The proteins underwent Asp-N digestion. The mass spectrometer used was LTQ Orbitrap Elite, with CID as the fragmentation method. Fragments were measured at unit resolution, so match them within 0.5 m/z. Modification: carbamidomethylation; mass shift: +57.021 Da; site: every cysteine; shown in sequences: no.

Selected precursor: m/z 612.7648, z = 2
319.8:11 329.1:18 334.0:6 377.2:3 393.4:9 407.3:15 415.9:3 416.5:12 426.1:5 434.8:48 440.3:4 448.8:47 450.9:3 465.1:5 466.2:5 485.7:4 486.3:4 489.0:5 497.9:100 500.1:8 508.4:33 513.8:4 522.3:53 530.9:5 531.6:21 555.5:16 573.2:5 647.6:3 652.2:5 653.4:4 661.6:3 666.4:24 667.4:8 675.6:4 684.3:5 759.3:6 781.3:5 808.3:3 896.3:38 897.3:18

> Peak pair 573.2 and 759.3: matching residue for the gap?
The step is 186.1; tryptophan (W) has residue mass 186.1 and matches it.

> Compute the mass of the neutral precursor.
M = (m/z − 1.00728) × 2 = 1223.515 Da.

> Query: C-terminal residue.
Tyrosine (Y).

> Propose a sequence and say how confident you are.
DDWRWHFY
Posterior probability: 99%

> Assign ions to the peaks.
y2 at 329.1 | b6++ at 448.8 | y3 at 466.2 | y6++ at 497.9 | b7++ at 522.3 | y7++ at 555.5 | b4 at 573.2 | y4 at 652.2 | b5 at 759.3 | y5 at 808.3 | b6 at 896.3 | b6 isotope at 897.3

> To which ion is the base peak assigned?
The ion at m/z 497.9 is y6++, corresponding to the last 6 residues (WRWHFY), charge 2+.

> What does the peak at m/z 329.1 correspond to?
The peak at m/z 329.1 is the ion y2, which here means the last 2 residues (FY), charge 1+.